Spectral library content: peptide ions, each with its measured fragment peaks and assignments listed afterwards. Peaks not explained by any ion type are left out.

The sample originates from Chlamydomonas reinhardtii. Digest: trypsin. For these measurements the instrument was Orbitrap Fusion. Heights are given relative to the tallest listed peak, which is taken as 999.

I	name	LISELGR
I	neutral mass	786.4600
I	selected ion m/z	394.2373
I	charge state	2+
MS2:
mass=158.092, height=38 (y1-NH3);
mass=173.128, height=260 (internal-IS-CO);
mass=175.119, height=147 (y1);
mass=189.087, height=27 (internal-SE-CO);
mass=199.180, height=506 (a2);
mass=201.123, height=54 (internal-IS);
mass=215.114, height=59 (y2-NH3);
mass=217.082, height=58 (internal-SE);
mass=227.175, height=79 (b2);
mass=232.140, height=39 (y2);
mass=328.197, height=56 (y3-NH3);
mass=345.224, height=145 (y3);
mass=456.257, height=21 (y4-H2O);
mass=474.267, height=38 (y4);
mass=561.299, height=999 (y5);
mass=674.383, height=162 (y6)
END
Est. probability: 99%

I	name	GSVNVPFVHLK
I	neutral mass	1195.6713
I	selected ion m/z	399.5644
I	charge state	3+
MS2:
mass=110.071, height=103 (Imm-H);
mass=117.066, height=80 (a2);
mass=120.081, height=71 (Imm-F);
mass=129.102, height=61 (y1-H2O);
mass=145.061, height=86 (b2);
mass=147.113, height=61 (y1);
mass=226.118, height=108 (b3-H2O);
mass=344.196, height=103 (internal-VPF);
mass=350.218, height=85 (internal-VHL);
mass=370.725, height=372 (y6++);
mass=384.202, height=77 (internal-FVH);
mass=397.255, height=244 (y3);
mass=481.256, height=242 (internal-PFVH);
mass=496.324, height=173 (y4);
mass=594.339, height=195 (internal-PFVHL);
mass=643.392, height=373 (y5);
mass=740.445, height=999 (y6)
END
Est. probability: 99%

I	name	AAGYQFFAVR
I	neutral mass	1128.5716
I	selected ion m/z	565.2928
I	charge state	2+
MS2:
mass=115.086, height=289 (a2);
mass=120.081, height=176 (Imm-F);
mass=136.076, height=596 (Imm-Y);
mass=143.081, height=271 (b2);
mass=175.119, height=221 (y1);
mass=193.097, height=283 (internal-GY-CO);
mass=200.103, height=196 (b3);
mass=221.092, height=95 (internal-GY);
mass=274.187, height=97 (y2);
mass=292.129, height=150 (internal-YQ);
mass=335.171, height=294 (a4);
mass=345.224, height=321 (y3);
mass=363.166, height=123 (b4);
mass=492.292, height=394 (y4);
mass=639.361, height=999 (y5);
mass=750.393, height=224 (y6-NH3);
mass=767.420, height=978 (y6);
mass=930.483, height=187 (y7);
mass=987.504, height=738 (y8)
END
Est. probability: 99%

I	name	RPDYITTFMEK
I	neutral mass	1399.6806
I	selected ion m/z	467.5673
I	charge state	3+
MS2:
mass=120.081, height=74 (Imm-F);
mass=130.086, height=56 (y1-NH3);
mass=136.076, height=171 (Imm-Y);
mass=147.113, height=121 (y1);
mass=254.161, height=53 (b2);
mass=258.144, height=114 (y2-H2O);
mass=276.155, height=98 (y2);
mass=369.188, height=669 (b3);
mass=407.195, height=190 (y3);
mass=532.251, height=999 (b4);
mass=554.264, height=157 (y4);
mass=617.340, height=96 (a5);
mass=645.335, height=175 (b5);
mass=655.312, height=225 (y5);
mass=728.374, height=79 (b6-H2O);
mass=756.359, height=385 (y6)
END
Est. probability: 99%